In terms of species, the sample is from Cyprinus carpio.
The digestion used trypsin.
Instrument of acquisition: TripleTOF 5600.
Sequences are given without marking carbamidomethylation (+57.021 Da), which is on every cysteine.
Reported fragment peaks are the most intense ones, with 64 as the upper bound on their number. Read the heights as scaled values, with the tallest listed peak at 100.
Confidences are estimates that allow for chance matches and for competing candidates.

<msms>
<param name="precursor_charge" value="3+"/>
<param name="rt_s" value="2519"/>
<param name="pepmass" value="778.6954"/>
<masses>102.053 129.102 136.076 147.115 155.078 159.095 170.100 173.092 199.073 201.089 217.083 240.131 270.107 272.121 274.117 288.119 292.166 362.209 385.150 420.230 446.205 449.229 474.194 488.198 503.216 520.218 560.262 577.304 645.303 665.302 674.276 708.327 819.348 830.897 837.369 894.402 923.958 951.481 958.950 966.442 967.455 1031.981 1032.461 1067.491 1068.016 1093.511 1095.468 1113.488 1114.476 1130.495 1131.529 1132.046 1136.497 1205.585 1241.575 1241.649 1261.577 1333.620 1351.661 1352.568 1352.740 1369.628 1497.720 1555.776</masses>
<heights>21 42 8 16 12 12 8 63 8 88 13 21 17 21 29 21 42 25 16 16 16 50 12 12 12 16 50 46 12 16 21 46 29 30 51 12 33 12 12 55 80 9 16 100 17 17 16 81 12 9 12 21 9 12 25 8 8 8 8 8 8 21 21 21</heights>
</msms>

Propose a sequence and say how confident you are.
AEAESWYKQKFEEMQSSAGK (confidence 0.99)

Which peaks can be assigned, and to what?
  147.12 y(1)+
  362.21 y(4)+
  449.23 y(5)+
  577.30 y(6)+
  708.33 y(7)+
  837.37 y(8)+
  1113.49 y(10)+
  1241.58 y(11)+
  1369.63 y(12)+
  830.90 y(14)++
  923.96 y(15)++
  967.46 y(16)++
  1031.98 y(17)++
  1067.49 y(18)++
  201.09 b(2)+
  272.12 b(3)+
  488.20 b(5)+
  674.28 b(6)+
  1093.51 b(9)+
  1497.72 b(12)+
  129.10 y(1)-H2O+
  560.26 y(6)-NH3+
  1095.47 y(10)-H2O+
  958.95 y(16)-NH3++
  173.09 a(2)+
  217.08 ES internal
  270.11 AES-H2O internal
  274.12 SW internal
  288.12 AES internal
  292.17 YK internal
  474.19 AESW internal
  102.05 Imm-E
  136.08 Imm-Y

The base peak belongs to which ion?
Ion: y(18)++. m/z: 1067.491. Corresponds to the last 18 residues (AESWYKQKFEEMQSSAGK), charge 2+.